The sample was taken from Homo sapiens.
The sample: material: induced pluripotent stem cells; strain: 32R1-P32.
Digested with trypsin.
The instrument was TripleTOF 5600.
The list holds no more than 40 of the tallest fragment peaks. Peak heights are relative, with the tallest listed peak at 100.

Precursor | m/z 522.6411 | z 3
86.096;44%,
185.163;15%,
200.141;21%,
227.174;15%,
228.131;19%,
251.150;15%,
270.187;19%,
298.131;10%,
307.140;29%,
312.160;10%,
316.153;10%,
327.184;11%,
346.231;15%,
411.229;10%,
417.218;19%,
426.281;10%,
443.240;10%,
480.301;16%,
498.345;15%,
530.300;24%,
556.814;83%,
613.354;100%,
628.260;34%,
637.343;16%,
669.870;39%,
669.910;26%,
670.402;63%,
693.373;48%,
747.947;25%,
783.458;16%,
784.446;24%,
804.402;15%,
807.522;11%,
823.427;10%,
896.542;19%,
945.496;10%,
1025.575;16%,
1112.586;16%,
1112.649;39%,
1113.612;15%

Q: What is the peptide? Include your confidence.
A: AGVLLSEILHLLC(cam)K
Estimated confidence: near certain

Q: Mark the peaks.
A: imm(L/I) at 86.096 | a_3 at 200.141 | b_3 at 228.131 | y_2 at 307.140 | y_9++ at 556.814 | y_10++ at 613.354 | y_13++ at 747.947 | b_8 at 783.458 | b_9 at 896.542 | y_8 at 1025.575

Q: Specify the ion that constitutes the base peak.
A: m/z 613.354 is y_10++: the last 10 residues (LSEILHLLCK), charge 2+.